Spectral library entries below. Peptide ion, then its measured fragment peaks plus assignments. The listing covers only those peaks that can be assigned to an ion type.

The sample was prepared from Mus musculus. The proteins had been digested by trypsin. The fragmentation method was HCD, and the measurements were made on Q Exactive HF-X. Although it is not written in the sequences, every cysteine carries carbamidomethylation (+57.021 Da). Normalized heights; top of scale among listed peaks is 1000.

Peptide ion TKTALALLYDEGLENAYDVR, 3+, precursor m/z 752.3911
[
102.056 : 166 <immonium E>
136.076 : 1000 <immonium Y>
171.113 : 174 <int GL>
175.119 : 310 <y1>
274.187 : 904 <y2>
389.215 : 273 <y3>
552.279 : 459 <y4>
586.360 : 210 <b6>
623.317 : 351 <y5>
699.441 : 406 <b7>
737.356 : 822 <y6>
812.523 : 325 <b8>
849.382 : 163 <y7-NH3>
866.401 : 828 <y7>
979.492 : 175 <y8>
1036.508 : 456 <y9>
1165.547 : 154 <y10>
1276.670 : 166 <b12>
1280.578 : 241 <y11>
]
Assignment confidence: confident